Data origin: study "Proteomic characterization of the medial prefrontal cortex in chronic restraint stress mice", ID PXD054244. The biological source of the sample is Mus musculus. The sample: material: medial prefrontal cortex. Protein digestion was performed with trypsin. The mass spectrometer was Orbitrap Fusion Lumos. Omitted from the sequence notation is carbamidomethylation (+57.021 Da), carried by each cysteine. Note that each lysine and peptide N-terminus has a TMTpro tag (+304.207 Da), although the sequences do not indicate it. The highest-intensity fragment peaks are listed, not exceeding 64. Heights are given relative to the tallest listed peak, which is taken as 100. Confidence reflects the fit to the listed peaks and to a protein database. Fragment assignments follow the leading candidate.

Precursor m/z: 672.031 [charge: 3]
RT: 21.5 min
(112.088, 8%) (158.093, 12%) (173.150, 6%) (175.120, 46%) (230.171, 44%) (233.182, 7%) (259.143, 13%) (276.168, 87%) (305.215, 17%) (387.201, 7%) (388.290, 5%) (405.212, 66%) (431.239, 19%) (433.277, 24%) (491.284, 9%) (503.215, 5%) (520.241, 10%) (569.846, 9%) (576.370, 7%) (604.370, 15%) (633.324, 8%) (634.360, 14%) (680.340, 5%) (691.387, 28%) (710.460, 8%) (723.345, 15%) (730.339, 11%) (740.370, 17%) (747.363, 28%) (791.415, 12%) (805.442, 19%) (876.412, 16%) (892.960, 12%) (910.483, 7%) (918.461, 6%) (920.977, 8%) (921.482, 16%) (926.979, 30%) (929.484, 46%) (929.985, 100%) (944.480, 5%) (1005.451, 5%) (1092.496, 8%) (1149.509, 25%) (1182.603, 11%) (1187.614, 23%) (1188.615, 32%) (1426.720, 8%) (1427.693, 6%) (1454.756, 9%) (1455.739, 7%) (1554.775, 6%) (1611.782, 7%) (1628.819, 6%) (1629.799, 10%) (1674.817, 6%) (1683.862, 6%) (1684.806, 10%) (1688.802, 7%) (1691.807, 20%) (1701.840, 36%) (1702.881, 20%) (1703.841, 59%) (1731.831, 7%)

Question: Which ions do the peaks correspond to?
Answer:
y1	175.12
y2	276.17
y3	405.21
y4	520.24
y5	633.32
y6	747.36
y7	876.41
y8	1005.45
y9	1092.50
y10	1149.51
y11 2+	791.42
b1	433.28
b5 2+	569.85
b6 2+	634.36
b7 2+	691.39
b9 2+	805.44
y1-NH3	158.09
y2-NH3	259.14
y3-H2O	387.20
y4-NH3	503.22
y6-NH3	730.34
R-NH3 immonium	112.09
whole tag	305.22

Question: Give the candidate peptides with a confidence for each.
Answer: QKGSEENLDETR [99%]
Probably mixed in: EGIPPDQQR (2+, m/z 672.37): y3 431.24, b2 491.28, b3 604.37, y6 740.37, y8 910.48